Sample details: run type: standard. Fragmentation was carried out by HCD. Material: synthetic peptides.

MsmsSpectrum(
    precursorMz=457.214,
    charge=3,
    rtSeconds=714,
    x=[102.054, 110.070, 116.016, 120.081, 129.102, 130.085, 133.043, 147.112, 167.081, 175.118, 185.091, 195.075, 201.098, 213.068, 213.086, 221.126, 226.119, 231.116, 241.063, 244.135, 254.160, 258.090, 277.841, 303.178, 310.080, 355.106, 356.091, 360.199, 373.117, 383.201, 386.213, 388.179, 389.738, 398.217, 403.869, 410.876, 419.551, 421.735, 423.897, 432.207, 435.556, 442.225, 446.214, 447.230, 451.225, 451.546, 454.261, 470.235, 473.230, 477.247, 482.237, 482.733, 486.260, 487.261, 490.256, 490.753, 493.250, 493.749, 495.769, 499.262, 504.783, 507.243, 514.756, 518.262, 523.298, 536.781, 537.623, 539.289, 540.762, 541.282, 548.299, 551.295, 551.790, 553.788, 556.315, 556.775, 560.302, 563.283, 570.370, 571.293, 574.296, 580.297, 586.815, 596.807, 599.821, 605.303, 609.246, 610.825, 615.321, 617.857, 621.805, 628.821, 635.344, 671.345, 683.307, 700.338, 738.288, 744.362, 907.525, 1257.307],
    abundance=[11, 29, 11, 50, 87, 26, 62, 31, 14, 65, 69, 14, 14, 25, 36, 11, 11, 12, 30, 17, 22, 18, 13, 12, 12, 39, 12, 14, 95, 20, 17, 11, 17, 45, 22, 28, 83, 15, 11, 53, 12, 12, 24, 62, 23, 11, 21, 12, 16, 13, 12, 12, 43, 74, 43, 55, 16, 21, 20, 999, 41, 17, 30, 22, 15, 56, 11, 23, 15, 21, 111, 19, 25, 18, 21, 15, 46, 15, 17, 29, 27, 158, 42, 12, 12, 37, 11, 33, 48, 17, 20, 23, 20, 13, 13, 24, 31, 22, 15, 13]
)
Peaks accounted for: 175.118 = y1 +R, 303.178 = y2 +Q, 360.199 = y3 +G, 447.230 = y4 +S, 518.262 = y5 +A, 615.321 = y6 +P, 744.362 = y7 +E, 499.262 = y9++ +PR, 556.775 = y10++ +D, 605.303 = y11++ +P, 403.869 = y11+++, 258.090 = b2 +C[Carbamidomethyl]P, 373.117 = b3 +D, 442.225 = y8-NH3++, 490.256 = y9-H2O++, 490.753 = y9-NH3++, 355.106 = b3-H2O, 609.246 = b5-NH3, 738.288 = b6-NH3, 133.043 = a1, 185.091 = int PD-CO, 213.086 = int PD, 254.160 = int PR, 383.201 = int PRE, 551.295 = int PREPA, 102.054 = imm E
Proposed peptides:
1. C[Carbamidomethyl]PDPREPASGQR (99%)
Modifications: carbamidomethylation on C1
Calculated mass: 1368.6204 Da
Explained intensity: 48%